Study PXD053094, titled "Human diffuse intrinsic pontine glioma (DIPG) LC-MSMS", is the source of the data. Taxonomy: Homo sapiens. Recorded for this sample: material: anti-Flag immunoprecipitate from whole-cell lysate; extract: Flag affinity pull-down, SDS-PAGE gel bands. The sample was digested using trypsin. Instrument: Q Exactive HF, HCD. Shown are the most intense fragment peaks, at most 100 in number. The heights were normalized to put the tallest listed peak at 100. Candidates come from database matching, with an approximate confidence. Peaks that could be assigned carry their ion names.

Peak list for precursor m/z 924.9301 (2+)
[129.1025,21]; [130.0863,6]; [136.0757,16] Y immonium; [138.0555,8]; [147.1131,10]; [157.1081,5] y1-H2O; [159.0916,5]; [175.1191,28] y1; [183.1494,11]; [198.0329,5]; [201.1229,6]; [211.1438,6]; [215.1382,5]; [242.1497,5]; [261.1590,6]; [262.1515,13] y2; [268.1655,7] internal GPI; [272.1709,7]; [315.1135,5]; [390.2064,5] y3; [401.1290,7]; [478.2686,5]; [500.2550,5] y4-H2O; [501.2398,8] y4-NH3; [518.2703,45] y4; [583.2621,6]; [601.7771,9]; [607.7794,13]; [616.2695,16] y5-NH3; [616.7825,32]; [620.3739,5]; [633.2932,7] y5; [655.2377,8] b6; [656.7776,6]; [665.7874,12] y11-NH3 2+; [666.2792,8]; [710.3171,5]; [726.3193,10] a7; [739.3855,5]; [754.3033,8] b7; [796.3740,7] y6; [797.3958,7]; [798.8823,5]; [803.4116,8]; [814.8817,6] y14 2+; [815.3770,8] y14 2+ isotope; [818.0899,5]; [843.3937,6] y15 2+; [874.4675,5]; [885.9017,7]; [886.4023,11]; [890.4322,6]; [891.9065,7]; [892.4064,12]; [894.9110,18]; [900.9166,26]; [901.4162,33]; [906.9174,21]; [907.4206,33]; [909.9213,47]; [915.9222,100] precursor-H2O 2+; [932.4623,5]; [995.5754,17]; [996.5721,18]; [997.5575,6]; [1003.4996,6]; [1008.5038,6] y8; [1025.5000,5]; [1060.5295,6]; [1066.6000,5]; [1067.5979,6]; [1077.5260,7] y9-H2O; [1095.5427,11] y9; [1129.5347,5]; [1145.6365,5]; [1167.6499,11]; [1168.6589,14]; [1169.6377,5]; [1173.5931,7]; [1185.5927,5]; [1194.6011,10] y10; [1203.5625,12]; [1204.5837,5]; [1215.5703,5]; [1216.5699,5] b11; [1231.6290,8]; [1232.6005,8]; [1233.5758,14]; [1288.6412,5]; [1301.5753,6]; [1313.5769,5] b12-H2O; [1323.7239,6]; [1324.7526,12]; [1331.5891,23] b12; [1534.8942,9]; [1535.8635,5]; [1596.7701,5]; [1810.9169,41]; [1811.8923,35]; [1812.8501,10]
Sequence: YGPIADVSIVYDQQSR, carrying a potassium ion in place of a proton (+37.956 Da) at an undetermined site, probability 90%
Source protein: Transformer-2 protein homolog beta (TRA2B, P62995) | Location: 141-156 | Organism: Homo sapiens | Neutral mass: 1847.846 Da